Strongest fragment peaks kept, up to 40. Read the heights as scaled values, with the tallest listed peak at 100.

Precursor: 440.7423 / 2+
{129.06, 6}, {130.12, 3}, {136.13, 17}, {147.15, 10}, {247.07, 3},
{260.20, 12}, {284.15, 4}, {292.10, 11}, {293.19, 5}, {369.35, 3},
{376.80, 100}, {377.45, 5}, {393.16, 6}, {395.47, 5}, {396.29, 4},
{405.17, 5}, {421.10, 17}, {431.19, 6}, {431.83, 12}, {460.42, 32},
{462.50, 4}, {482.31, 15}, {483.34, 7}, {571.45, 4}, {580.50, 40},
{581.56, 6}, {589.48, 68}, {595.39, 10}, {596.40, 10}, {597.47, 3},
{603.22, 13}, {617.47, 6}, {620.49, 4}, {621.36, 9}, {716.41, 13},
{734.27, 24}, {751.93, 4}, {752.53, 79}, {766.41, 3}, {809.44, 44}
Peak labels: y1 +K 147.15; y2 +L 260.20; y4 +SL 460.42; y5 +E 589.48; y6 +Y 752.53; y6(2+) 376.80; y7 +G 809.44; y7(2+) 405.17; b3 +AGY 292.10; b4 +E 421.10; b6 +SL 621.36; b7 +L 734.27; y5-H2O 571.45; b6-H2O 603.22; b7-H2O 716.41; a4 393.16; precursor-H2O(2+) 431.83; immonium Y 136.13
Candidate sequences:
1) AGYESLLK (99%)
Molecular formula: C40H65N9O13
Backbone bonds with an ion: 6 of 7
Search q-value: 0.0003
Observed mass: 879.470 Da
Stretches of unproven order: S5-L6

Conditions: Sample organism: Oryza sativa. Tryptic digests of cultured rice cell proteins, optionally fractionated by SCX or IEF; nanoLC-MS/MS on an LTQ Orbitrap hybrid ion trap-orbitrap. The sample: material: undifferentiated cultured cells; extract: tryptic digest. The sample was digested using trypsin. Source instrument: LTQ Orbitrap. Fragment tolerance: 0.5 m/z.